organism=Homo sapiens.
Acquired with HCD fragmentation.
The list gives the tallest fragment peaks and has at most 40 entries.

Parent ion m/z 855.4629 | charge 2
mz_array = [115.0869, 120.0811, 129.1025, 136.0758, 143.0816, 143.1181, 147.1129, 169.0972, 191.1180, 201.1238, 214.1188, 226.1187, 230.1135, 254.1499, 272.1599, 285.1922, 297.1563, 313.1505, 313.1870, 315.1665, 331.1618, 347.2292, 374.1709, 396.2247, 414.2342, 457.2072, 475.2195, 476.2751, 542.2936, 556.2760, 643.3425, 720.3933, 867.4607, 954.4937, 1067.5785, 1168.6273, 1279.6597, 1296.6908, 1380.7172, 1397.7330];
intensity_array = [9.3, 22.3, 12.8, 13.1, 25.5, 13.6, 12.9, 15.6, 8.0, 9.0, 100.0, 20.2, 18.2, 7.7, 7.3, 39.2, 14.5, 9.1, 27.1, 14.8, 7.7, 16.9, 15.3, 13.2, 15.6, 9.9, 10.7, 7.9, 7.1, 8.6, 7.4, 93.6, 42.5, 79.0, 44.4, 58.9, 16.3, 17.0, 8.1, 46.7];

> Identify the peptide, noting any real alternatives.
AAAVTQTLSFPFETVK (confidence 99%)

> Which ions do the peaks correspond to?
115.09 = a2; 120.08 = immonium F; 129.10 = y1-H2O; 143.08 = b2; 147.11 = y1; 201.12 = int. VT; 214.12 = b3; 230.11 = int. TQ; 254.15 = int. AVT-H2O; 272.16 = int. AVT; 285.19 = a4; 313.15 = int. TQT-H2O; 313.19 = b4; 331.16 = int. TQT; 347.23 = y3; 374.17 = int. PFE; 396.22 = b5-H2O; 414.23 = b5; 475.22 = int. PFET; 476.28 = y4; 542.29 = b6; 643.34 = b7; 720.39 = y6; 867.46 = y7; 954.49 = y8; 1067.58 = y9; 1168.63 = y10; 1279.66 = y11-NH3; 1296.69 = y11; 1380.72 = y12-NH3; 1397.73 = y12

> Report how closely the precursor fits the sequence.
A theoretical m/z of 855.4591 puts the error at +4.5 ppm.

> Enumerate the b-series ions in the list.
b2, b3, b4, b5, b6 and b7.

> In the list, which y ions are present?
y1, y3, y4, y6, y7, y8, y9, y10, y11 and y12.